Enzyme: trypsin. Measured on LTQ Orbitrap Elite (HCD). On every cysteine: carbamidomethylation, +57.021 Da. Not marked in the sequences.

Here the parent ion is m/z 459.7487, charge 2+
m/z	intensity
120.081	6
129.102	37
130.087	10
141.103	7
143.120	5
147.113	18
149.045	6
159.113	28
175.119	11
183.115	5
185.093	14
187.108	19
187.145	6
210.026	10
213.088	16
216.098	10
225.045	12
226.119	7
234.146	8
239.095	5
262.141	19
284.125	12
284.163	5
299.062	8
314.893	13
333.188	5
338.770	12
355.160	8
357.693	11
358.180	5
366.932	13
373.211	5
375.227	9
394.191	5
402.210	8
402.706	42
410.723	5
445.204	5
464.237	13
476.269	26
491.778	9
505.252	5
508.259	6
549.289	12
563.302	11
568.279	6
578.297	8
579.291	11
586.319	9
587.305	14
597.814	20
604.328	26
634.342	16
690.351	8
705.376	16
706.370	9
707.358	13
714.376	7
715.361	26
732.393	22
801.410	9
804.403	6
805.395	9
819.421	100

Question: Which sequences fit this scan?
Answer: VSQQTLDK (99%)

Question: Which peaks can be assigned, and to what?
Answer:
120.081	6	?
129.102	37	y1-H2O
130.087	10	y1-NH3
141.103	7	?
143.120	5	?
147.113	18	y1
149.045	6	?
159.113	28	a2
175.119	11	?
183.115	5	?
185.093	14	?
187.108	19	b2
187.145	6	?
210.026	10	?
213.088	16	?
216.098	10	internal SQ
225.045	12	?
226.119	7	?
234.146	8	?
239.095	5	?
262.141	19	y2
284.125	12	?
284.163	5	?
299.062	8	?
314.893	13	?
333.188	5	?
338.770	12	?
355.160	8	?
357.693	11	y6-H2O^2
358.180	5	y6-NH3^2
366.932	13	?
373.211	5	?
375.227	9	y3
394.191	5	?
402.210	8	?
402.706	42	?
410.723	5	?
445.204	5	internal SQQT
464.237	13	?
476.269	26	y4
491.778	9	?
505.252	5	?
508.259	6	?
549.289	12	?
563.302	11	?
568.279	6	?
578.297	8	?
579.291	11	?
586.319	9	y5-H2O
587.305	14	y5-NH3
597.814	20	?
604.328	26	y5
634.342	16	?
690.351	8	?
705.376	16	?
706.370	9	?
707.358	13	?
714.376	7	y6-H2O
715.361	26	y6-NH3
732.393	22	y6
801.410	9	y7-H2O
804.403	6	?
805.395	9	?
819.421	100	y7

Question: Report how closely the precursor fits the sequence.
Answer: Theory gives m/z 459.7482; the error is then +1.1 ppm.

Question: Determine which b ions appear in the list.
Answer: b2.

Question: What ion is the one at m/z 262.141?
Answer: The peak at m/z 262.141 is assigned to y2, which represents the last 2 residues (DK), charge 1+.

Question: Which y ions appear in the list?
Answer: y1, y2, y3, y4, y5, y6 and y7.